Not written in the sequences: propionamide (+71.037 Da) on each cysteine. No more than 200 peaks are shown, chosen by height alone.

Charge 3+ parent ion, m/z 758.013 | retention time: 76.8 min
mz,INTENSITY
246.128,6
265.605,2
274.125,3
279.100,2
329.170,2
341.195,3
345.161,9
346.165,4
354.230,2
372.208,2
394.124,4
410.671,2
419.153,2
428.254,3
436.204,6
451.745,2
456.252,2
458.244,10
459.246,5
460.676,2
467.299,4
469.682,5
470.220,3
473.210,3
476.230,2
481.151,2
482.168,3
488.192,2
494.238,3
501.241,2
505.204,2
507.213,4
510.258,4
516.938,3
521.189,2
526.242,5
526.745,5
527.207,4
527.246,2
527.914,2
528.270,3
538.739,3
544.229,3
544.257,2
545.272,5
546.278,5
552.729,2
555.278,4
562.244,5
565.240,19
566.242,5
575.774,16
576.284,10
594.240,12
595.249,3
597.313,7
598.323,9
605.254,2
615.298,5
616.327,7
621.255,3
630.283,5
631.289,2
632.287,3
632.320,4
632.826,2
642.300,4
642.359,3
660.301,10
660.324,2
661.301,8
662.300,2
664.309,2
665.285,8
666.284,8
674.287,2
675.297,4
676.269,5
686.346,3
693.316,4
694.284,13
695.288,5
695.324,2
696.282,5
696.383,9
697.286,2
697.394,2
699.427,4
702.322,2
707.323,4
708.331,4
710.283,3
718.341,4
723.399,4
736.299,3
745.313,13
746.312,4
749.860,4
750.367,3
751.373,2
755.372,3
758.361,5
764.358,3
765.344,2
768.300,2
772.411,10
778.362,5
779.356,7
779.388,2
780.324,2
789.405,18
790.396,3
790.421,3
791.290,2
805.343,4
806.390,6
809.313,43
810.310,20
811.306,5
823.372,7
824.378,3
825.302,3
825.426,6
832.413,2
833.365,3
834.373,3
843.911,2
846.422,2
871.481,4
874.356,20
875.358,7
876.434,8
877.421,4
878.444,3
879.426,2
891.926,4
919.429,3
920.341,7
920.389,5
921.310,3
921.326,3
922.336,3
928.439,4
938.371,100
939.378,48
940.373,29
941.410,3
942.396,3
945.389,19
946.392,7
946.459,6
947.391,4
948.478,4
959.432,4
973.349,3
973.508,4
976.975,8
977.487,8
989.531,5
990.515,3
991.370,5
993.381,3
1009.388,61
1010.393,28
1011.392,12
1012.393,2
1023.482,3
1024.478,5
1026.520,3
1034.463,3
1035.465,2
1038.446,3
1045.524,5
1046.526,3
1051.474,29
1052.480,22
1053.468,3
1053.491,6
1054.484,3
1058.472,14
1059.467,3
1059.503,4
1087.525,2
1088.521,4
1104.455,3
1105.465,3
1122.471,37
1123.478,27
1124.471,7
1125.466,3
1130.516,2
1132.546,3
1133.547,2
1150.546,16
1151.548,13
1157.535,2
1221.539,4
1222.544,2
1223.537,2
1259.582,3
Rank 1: CVALSDYDLVLAEDEEM(+15.99)NR
How sure: firm
Lower-ranked matches: none
Mods: oxidation on M17
Bond coverage: 14 of 18
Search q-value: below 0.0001
Order not shown by the fragments: C1-V2, D8-L9, M17-R19
Peaks accounted for: 436.204 y3; 565.240 y4; 694.284 y5; 809.313 y6; 938.371 y7; 469.682 y7(2+); 1009.388 y8; 505.204 y8(2+); 1122.471 y9; 1221.539 y10; 274.125 b2; 345.161 b3; 458.244 b4; 545.272 b5; 660.301 b6; 823.372 b7; 1051.474 b9; 1150.546 b10; 501.241 y4-CH4SO; 630.283 y5-CH4SO; 676.269 y5-H2O; 745.313 y6-CH4SO; 791.290 y6-H2O; 874.356 y7-CH4SO; 920.341 y7-H2O; 921.326 y7-NH3; 460.676 y7-H2O(2+); 945.389 y8-CH4SO; 991.370 y8-H2O; 1058.472 y9-CH4SO; 1104.455 y9-H2O; 1105.465 y9-NH3; 552.729 y9-H2O(2+); 642.300 b6-H2O; 805.343 b7-H2O; 920.389 b8-H2O; 1132.546 b10-H2O; 246.128 a2; 1023.482 a9; 394.124 int(DYD); 507.213 int(DYDL); 346.165 b3 isotope; 459.246 b4 isotope; 566.242 y4 isotope; 631.289 y5-CH4SO isotope; 661.301 b6 isotope; 662.300 b6 2nd isotope; 695.288 y5 isotope; 746.312 y6-CH4SO isotope; 810.310 y6 isotope; 811.306 y6 2nd isotope; 824.378 b7 isotope; 875.358 y7-CH4SO isotope; 939.378 y7 isotope; 940.373 y7 2nd isotope; 946.392 y8-CH4SO isotope; 947.391 y8-CH4SO 2nd isotope; 1010.393 y8 isotope; 1011.392 y8 2nd isotope; 1012.393 y8 3rd isotope; 1052.480 b9 isotope; 1053.491 b9 2nd isotope; 1059.467 y9-CH4SO isotope; 1123.478 y9 isotope; 1133.547 b10-H2O isotope; 1151.548 b10 isotope; 1222.544 y10 isotope; 1223.537 y10 2nd isotope

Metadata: Organism(s): Homo sapiens. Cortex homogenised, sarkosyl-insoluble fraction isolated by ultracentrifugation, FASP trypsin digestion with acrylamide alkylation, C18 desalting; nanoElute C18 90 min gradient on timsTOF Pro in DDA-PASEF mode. The sample: material: cerebral cortex; clinical group: chronic traumatic encephalopathy; extract: sarkosyl-insoluble fraction. enzyme=trypsin. The instrument used was timsTOF Pro.